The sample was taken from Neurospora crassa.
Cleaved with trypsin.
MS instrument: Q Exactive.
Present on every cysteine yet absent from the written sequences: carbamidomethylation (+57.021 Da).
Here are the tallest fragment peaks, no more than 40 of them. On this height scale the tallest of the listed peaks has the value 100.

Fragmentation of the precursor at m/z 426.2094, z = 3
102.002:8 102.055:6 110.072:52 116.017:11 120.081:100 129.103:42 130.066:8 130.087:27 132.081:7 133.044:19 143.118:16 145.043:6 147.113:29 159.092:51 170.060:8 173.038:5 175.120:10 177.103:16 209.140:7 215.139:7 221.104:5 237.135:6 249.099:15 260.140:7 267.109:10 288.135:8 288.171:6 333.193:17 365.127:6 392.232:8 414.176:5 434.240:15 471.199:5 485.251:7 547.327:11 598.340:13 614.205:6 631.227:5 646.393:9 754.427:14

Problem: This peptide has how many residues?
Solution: 10 residues.

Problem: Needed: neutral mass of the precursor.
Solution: Computed: 1275.606 Da. Method: (m/z − 1.00728) × 3.

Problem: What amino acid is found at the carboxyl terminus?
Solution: Lysine, i.e. K.

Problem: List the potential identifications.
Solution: CGFEHVLTWK [near certain]

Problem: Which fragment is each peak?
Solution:
147.113  y1
333.193  y2
434.240  y3
547.327  y4
646.393  y5
392.232  y6++
365.127  b3
631.227  b5
129.103  y1-H2O
130.087  y1-NH3
133.044  a1
209.140  int HV-CO
215.139  int LT
237.135  int HV
249.099  int EH-H2O
260.140  int TW-CO
267.109  int EH
288.135  int TW
414.176  int FEH
471.199  int GFEH
102.055  immonium E
110.072  immonium H
120.081  immonium F
159.092  immonium W

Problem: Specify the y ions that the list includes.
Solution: y1, y2, y3, y4, y5 and y6.

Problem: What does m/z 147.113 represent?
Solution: m/z 147.113 represents y1, namely the last residue (K), charge 1+.